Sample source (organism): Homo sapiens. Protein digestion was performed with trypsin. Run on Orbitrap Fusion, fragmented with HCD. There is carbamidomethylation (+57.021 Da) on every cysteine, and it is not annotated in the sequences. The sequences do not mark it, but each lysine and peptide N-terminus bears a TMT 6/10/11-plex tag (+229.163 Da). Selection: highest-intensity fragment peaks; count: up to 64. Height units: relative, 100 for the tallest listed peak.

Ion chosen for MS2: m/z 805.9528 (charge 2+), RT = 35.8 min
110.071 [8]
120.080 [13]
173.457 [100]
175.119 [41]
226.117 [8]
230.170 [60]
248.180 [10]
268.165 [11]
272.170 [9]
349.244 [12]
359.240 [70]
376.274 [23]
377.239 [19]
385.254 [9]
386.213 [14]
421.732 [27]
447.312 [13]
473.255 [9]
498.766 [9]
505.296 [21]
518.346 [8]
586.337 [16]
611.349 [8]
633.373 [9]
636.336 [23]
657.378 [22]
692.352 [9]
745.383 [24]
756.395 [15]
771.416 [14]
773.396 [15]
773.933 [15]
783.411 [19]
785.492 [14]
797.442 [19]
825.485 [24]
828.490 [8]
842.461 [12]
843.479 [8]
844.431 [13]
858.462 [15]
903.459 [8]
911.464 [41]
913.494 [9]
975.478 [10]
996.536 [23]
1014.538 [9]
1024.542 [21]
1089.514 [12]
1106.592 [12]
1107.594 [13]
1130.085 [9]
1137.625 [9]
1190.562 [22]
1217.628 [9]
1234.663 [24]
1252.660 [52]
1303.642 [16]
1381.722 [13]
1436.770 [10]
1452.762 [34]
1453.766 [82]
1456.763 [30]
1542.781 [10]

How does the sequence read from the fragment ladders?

The precursor ion at m/z 805.9528 carries charge 2+, so its neutral mass is 1609.891 Da.

From a start of water plus a proton (19.018), the y ions read from the C-terminal end:
y1 175.119: +156.101 = R
y3 359.240: +184.121 = possibly A + L/I
y(n) 828.490: +469.250 = a gap (residues unknown)
y(n) 1106.592: +278.102 = possibly D + Y, or F + M
y(n) 1234.663: +128.071 = Q
Step from the final y ion to the whole peptide (MH+): 376.24 = F with the terminal +229.16

Reading from the N-terminal end, the b series starts at a proton (1.007):
b1 377.239: +376.232 = F with the terminal +229.16
b2 505.296: +128.057 = Q
b3 636.336: +131.040 = M
b4 783.411: +147.075 = F
b5 911.464: +128.053 = Q
b6 1024.542: +113.078 = L/I
b7 1137.625: +113.083 = L/I
b8 1252.660: +115.035 = D
b10 1436.770: +184.110 = possibly A + L/I
Delta mass, final b ion to full peptide (MH+ minus water): 156.12 = R

That gives FQMFQLLD{184.110}R; these steps do not settle the rest. Any L could be I.

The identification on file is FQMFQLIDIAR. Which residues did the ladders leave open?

- IA: calculated 184.121, observed 184.110
Total: 1609.885 Da calculated, 1609.891 Da from the precursor.

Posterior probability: 99%
What each peak is: 175.119 -> y1; 359.240 -> y3; 828.490 -> y7; 1106.592 -> y9; 1234.663 -> y10; 377.239 -> b1; 505.296 -> b2; 636.336 -> b3; 783.411 -> b4; 911.464 -> b5; 1024.542 -> b6; 1137.625 -> b7; 1252.660 -> b8; 1436.770 -> b10; 1217.628 -> y10-NH3; 349.244 -> a1; 797.442 -> precursor-NH3 2+; 120.080 -> Imm-F; 230.170 -> whole tag; 1107.594 -> y9 M+1